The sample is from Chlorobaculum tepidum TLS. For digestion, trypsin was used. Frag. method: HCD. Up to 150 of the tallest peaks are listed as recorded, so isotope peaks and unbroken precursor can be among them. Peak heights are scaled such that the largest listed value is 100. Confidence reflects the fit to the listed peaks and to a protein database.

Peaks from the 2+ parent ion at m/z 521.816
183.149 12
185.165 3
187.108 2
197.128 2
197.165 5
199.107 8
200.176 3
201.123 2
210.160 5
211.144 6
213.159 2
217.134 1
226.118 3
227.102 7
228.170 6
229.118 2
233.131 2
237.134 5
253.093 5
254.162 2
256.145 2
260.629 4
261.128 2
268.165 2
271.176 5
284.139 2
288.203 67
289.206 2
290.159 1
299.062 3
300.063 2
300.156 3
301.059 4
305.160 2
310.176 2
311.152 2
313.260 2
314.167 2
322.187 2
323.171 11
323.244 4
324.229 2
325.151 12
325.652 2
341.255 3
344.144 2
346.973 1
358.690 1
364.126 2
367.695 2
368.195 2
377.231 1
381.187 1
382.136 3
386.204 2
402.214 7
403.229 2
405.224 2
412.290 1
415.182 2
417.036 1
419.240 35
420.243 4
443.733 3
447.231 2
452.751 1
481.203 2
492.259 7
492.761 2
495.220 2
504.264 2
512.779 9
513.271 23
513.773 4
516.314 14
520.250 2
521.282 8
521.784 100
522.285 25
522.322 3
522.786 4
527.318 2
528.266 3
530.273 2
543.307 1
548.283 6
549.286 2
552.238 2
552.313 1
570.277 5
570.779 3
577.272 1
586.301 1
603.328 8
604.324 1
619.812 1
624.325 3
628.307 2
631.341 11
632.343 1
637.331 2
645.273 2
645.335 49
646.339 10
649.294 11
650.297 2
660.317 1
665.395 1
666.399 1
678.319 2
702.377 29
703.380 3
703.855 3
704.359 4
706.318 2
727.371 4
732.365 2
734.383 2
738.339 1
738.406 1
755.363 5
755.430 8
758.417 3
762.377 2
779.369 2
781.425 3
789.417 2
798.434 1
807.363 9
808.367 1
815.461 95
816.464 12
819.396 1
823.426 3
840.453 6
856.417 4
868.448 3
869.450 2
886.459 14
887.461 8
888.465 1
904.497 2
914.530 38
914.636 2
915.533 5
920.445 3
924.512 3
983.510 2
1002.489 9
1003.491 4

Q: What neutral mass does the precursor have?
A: Taking the proton mass 1.00728 off the m/z and then multiplying by 2 gives 1041.617 Da.

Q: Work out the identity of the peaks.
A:
288.203 y2
403.229 y3
516.314 y4
631.341 y5
702.377 y6
815.461 y7
914.530 y8
228.170 b2
341.255 b3
412.290 b4
527.318 b5
755.430 b7
271.176 y2-NH3
386.204 y3-NH3
798.434 y7-NH3
210.160 b2-H2O
211.144 b2-NH3
323.244 b3-H2O
324.229 b3-NH3
738.406 b7-NH3
200.176 a2
313.260 a3
185.165 internal VL-CO
201.123 internal DL-CO
213.159 internal VL
229.118 internal DL
300.156 internal LAD
344.144 internal DLD
415.182 internal ADLD
289.206 y2 M+1
632.343 y5 M+1
703.380 y6 M+1
816.464 y7 M+1
915.533 y8 M+1

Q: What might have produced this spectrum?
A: KVLADLDLR (confidence 99%)
Probable co-eluting peptide: TGPAVHDEIPEPFR (3+, m/z 522.26): y2 322.187, y3 419.240, y4 548.283, y5 645.335, b7 678.319, y6 758.417, b8 807.363, y7 887.461, b9 920.445, y8 1002.489